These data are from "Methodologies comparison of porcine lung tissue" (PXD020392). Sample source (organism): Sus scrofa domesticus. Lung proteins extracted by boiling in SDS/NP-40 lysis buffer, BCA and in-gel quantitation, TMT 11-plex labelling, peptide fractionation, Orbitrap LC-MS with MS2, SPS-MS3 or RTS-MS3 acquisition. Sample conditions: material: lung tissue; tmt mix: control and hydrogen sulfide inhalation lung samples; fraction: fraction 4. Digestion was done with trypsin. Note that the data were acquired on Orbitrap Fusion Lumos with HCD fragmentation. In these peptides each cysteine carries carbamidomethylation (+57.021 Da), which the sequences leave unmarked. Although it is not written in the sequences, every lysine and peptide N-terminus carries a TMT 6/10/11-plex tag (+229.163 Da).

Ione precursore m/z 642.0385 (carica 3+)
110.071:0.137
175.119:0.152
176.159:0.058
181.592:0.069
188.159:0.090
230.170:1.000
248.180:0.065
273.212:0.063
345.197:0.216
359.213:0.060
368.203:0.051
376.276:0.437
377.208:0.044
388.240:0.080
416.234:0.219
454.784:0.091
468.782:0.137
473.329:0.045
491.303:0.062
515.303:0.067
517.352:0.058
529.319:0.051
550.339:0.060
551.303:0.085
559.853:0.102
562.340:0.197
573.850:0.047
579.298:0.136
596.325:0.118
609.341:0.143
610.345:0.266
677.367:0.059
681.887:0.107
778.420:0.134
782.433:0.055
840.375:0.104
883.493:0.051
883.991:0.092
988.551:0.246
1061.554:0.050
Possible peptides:
- DAYKPITDADK 99%
Modifications: only the fixed ones | Theoretical neutral mass: 1923.0922 Da | Share of listed intensity explained: 60% | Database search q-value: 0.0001 | Measured neutral mass: 1923.094 Da | Order not fixed by the main ion series: P5-I6
Fragment matches: whole tag = 230.170 | b1 = 345.197 | y1 = 376.276 | a2 = 388.240 | b2 = 416.234 | b4^2+ = 468.782 | y2 = 491.303 | a3 = 551.303 | y3 = 562.340 | b6^2+ = 573.850 | b3 = 579.298 | y4 = 677.367 | b8^2+ = 681.887 | y5 = 778.420 | y7 = 988.551